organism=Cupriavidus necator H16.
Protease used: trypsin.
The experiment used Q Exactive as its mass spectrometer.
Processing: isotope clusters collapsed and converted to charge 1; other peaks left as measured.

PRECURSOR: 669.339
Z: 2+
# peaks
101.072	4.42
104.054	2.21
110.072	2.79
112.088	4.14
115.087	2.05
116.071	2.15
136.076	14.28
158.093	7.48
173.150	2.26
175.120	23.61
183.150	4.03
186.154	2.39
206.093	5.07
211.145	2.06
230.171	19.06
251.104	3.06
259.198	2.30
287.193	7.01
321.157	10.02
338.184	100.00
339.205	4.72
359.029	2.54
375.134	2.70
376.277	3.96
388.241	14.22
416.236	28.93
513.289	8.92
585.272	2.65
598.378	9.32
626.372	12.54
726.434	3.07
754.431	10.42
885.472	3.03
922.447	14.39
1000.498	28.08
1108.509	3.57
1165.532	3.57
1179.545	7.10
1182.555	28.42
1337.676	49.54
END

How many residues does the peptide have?
9 residues long.

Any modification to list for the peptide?
Yes. To be listed: a TMT 6/10/11-plex tag on the N-terminus.

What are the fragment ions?
y1 +R at 175.120, y2 +Y at 338.184, y7 at 922.447, b1 +(tmt)-G at 287.193, b2 +E at 416.236, b3 +P at 513.289, b4 +I at 626.372, b5 +Q at 754.431, b6 +M at 885.472, b7 +D at 1000.498, y1-17 at 158.093, y2-17 at 321.157, a1 at 259.198, a2 at 388.241, a4 at 598.378, a5 at 726.434, precursor at 1337.676, PI-28 internal at 183.150, PI internal at 211.145, PIQ internal at 339.205, QMD internal at 375.134, PIQMD internal at 585.272, imm Q at 101.072, imm M at 104.054, imm R-17 at 112.088, imm Y at 136.076, intact tag at 230.171

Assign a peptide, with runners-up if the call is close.
  (tmt)-GEPIQMDYR - confident, 99%

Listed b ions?
b1, b2, b3, b4, b5, b6 and b7.